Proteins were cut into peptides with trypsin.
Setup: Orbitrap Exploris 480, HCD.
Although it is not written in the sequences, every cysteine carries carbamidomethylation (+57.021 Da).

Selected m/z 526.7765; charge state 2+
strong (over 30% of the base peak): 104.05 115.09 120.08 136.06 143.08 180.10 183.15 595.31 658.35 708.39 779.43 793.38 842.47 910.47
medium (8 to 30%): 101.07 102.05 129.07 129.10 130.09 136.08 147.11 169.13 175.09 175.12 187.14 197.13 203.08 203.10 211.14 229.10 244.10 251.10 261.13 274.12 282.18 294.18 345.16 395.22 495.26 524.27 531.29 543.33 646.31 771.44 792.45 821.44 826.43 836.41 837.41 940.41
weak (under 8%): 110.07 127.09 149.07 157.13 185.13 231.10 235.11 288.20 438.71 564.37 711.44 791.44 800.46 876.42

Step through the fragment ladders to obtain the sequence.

Since the precursor at m/z 526.7765 has charge 2+, its neutral mass is 1051.538 Da.

Starting from water plus a proton (19.018), the y series reads from the C-terminus:
y1 147.11: +128.09 = K
y2 294.18: +147.07 = F
y4 524.27: +230.09 = a gap that may be E + T, or M + V (this step gives no order)
y5 595.31: +71.04 = A
y6 708.39: +113.08 = L/I
y7 779.43: +71.04 = A
y8 910.47: +131.04 = M
From the end of the y ladder to the whole peptide (MH+): 142.08 = tentatively A + A

b series, reading in from the N-terminus, initial value a proton (1.007):
b2 143.08: +142.07 = tentatively A + A
b3 274.12: +131.04 = M
b4 345.16: +71.04 = A

These steps get as far as [gap 142.07]MALA[gap 230.09]FK, leaving the gaps open. Leu and Ile weigh the same, so both are written L.

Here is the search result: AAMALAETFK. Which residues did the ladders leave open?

142.07 Da is AA, whose residues add up to 142.074.
230.09 Da is ET, whose residues add up to 230.090.
The whole peptide comes to 1051.537 Da, against 1051.538 measured.

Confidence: very strong
Identified fragments: M immonium (104.05) | y7+ (779.43) | y6+ (708.39) | y5+ (595.31) | F immonium (120.08) | a2+ (115.09) | y8+ (910.47) | b2+ (143.08) | b3+ (274.12) | y1-H2O+ (129.10) | E immonium (102.05) | y1+ (147.11) | b4+ (345.16) | y4+ (524.27) | y2+ (294.18) | y1-NH3+ (130.09)